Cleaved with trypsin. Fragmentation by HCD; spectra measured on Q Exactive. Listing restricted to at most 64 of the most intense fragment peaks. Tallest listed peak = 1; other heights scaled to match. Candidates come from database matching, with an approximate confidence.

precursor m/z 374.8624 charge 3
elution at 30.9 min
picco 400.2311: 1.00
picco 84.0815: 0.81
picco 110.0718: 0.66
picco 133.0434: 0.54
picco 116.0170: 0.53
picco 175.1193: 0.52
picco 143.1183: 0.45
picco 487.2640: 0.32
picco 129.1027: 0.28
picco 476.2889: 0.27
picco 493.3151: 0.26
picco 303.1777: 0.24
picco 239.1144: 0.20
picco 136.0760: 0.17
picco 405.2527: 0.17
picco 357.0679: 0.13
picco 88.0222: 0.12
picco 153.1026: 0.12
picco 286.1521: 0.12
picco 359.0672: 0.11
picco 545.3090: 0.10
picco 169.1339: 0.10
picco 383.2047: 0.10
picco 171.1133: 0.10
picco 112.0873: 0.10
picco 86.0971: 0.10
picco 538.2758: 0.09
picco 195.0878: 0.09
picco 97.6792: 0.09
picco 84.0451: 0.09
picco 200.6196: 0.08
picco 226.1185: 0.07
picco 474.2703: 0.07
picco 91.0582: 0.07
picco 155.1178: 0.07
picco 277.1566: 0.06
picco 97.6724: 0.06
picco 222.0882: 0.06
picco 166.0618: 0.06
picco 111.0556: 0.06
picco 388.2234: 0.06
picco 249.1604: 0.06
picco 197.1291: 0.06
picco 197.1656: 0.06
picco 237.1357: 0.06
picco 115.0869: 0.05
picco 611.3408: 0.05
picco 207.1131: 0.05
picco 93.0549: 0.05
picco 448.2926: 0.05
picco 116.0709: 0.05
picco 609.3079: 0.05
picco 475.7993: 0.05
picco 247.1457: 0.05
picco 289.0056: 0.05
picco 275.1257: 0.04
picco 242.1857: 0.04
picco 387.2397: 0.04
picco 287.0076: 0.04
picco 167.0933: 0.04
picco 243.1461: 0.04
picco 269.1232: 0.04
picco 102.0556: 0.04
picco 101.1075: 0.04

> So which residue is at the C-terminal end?
Arginine, i.e. R.

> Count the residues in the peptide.
Its length is 9 residues.

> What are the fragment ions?
mz,ion
175.1193,y1
303.1777,y2
400.2311,y3
200.6196,y3^2
487.2640,y4
242.1857,b2
405.2527,b3
476.2889,b4
286.1521,y2-NH3
383.2047,y3-NH3
387.2397,b3-H2O
388.2234,b3-NH3
101.1075,a1
448.2926,a4
84.0451,Imm-Q-NH3
84.0815,Imm-K-NH3
86.0971,Imm-L/I
112.0873,Imm-R-NH3
133.0434,Imm-C(cam)
136.0760,Imm-Y

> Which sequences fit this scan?
KLYAC[Carbamidomethyl]SPQR (0.99)

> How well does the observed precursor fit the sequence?
Calc. m/z 374.8623, error +0.2 ppm.